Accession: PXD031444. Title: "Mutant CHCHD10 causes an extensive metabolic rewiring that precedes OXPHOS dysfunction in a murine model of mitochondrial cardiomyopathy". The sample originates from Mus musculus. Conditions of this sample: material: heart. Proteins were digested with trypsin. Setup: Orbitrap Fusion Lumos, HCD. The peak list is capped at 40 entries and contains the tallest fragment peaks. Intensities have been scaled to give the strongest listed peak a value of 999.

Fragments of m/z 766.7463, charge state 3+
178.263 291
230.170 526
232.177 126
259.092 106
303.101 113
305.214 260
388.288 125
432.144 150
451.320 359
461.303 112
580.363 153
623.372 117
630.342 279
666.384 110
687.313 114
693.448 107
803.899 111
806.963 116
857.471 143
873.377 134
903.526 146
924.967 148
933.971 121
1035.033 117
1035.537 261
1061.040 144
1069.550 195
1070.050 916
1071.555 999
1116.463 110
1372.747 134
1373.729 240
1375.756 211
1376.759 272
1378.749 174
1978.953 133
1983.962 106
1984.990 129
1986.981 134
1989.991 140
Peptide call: [Acetyl]-MEEVRGENEGK[TMTpro]LEK[TMTpro]
Confidence in the match: probable, 90%
Modifications: acetylation on the N-terminus, a TMTpro tag on K11 and a TMTpro tag on K14; Matched intensity: 18%; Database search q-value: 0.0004; Neutral mass: 2297.217 Da; Order not shown by the fragments: M1-E2, V4-R5, G6-E7, N8-E9, G10-K11
Explained peaks:
* 451.320 = y1 +K[TMTpro]
* 580.363 = y2 +E
* 693.448 = y3 +L
* 303.101 = b2 +[Acetyl]-ME
* 432.144 = b3 +E
* 687.313 = b5 +VR
* 873.377 = b7 +GE
* 1116.463 = b9 +NE
* 305.214 = cleaved tag